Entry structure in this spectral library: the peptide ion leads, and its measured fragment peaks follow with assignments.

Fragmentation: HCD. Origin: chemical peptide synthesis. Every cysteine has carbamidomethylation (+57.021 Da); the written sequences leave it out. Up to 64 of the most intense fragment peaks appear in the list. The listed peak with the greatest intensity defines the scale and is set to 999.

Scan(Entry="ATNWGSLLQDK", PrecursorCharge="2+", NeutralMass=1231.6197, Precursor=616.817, mass=[110.060,127.087,129.102,130.065,130.086,145.097,147.113,155.082,157.134,159.092,173.092,185.128,198.087,216.098,226.082,240.134,241.129,242.150,244.089,256.108,258.145,262.140,269.124,273.135,283.118,284.102,287.135,301.129,341.124,343.234,357.179,358.149,371.229,372.188,373.172,390.198,428.202,445.222,449.219,465.241,473.215,473.754,499.289,503.283,513.749,522.262,541.240,557.301,572.785,599.298,608.305,614.314,654.325,695.311,703.399,742.410,743.400,760.420,805.427,929.478,946.499,956.484,1043.517,1060.543], abundance=[24,48,51,65,32,209,79,147,26,159,193,36,35,91,78,54,23,42,23,44,68,230,262,318,29,48,208,105,24,22,40,22,74,137,171,251,31,96,30,75,33,32,22,288,44,60,21,24,26,36,119,28,22,23,231,42,28,999,42,27,337,41,66,152], label=["","","y1-H2O","","y1-NH3","a2","y1","b2-H2O","","imm W","b2","","internal TN-H2O","internal TN","","internal GSL-H2O","","internal LQ","","","internal GSL","y2","b3-H2O","internal NW-CO","","","b3","internal NW","","","internal LQD","internal NWG","internal GSLL","y3-H2O","y3-NH3","y3","","a4","","y8-NH3++","b4","y8++","","y4","","y9-NH3++","","","y10-NH3++","","precursor-NH3++","","","","y6","y7-H2O","y7-NH3","y7","","y8-NH3","y8","","y9-NH3","y9"])
How sure: 0.99